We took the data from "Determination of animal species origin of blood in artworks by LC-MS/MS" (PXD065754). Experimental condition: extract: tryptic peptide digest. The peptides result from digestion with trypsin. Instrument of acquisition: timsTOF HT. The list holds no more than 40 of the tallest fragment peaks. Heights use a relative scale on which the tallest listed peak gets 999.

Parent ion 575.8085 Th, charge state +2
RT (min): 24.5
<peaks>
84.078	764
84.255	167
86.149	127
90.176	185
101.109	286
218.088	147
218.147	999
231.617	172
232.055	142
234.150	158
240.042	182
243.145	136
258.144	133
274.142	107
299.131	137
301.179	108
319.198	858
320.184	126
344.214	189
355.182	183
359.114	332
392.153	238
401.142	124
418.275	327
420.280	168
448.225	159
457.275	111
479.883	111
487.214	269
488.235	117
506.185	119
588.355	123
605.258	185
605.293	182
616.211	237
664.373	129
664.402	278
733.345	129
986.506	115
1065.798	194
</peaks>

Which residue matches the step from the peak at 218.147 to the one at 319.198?
With a residue mass of 101.048, threonine (T) matches the gap of 101.051.

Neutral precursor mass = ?
Mass (neutral) 1149.602 Da, computed as (m/z − 1.00728) × 2.

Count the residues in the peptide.
10 residues in total.

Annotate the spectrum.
{"218.147": "y2", "319.198": "y3", "664.402": "y6", "243.145": "b2", "487.214": "b4", "733.345": "b6", "986.506": "b9-H2O", "101.109": "a1", "506.185": "internal NEDF"}

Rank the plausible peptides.
KNEDFVVTAK
Match confidence: very strong, 98%

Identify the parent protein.
Complement C3 (C3, A0ABI8ASK7, Felis catus), residues 1404 to 1413.

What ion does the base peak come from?
m/z 218.147, ion y2, the last 2 residues (AK), charge 1+.

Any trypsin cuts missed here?
The sequence shows 1: after K1.

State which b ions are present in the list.
b2, b4 and b6.